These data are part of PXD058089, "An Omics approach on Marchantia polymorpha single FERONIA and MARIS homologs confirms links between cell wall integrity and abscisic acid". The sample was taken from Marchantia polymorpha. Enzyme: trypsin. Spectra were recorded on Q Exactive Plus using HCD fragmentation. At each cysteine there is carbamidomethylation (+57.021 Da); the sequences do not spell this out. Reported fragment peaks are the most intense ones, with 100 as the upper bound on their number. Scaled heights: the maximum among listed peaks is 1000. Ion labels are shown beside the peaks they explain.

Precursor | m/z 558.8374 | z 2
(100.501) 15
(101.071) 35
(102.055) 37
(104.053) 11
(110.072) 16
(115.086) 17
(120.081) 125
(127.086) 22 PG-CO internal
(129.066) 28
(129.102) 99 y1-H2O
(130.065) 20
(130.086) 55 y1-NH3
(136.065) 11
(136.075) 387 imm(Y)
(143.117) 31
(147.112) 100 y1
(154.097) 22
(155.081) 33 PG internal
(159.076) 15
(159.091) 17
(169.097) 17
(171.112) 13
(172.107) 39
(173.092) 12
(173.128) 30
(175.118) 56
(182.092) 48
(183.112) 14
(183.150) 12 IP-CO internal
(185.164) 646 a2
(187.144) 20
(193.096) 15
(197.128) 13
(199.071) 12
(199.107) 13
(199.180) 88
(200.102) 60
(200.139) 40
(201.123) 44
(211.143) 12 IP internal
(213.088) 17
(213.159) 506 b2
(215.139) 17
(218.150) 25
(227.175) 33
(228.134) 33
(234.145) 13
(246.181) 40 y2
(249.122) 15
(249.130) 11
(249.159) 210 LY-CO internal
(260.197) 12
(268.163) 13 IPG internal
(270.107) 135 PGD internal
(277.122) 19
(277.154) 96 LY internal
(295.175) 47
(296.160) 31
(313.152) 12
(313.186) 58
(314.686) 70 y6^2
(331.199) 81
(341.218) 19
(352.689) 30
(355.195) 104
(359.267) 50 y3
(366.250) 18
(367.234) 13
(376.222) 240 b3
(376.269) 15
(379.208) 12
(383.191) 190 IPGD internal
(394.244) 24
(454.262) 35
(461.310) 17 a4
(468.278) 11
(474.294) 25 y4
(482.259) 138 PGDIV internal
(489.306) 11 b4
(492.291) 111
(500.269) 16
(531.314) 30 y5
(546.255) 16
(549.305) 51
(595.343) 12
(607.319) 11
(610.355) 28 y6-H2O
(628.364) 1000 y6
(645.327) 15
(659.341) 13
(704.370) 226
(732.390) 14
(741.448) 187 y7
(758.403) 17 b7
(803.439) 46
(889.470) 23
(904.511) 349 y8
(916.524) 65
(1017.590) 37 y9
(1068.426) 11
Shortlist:
1) VLYIPGDIVK | near certain, 99%
Elemental formula: C54H89N11O14
Theoretical neutral mass: 1115.6590 Da
Precursor error: +1.1 ppm
Matched intensity: 68%
Cleavages seen: 9 of 9
Protein match: Dihydrolipoamide acetyltransferase component of pyruvate dehydrogenase complex (AXG93_1162s1120, A0A176WSG2)
Residues: 168-177
Taxon: Marchantia polymorpha
Neutral mass: 1115.660 Da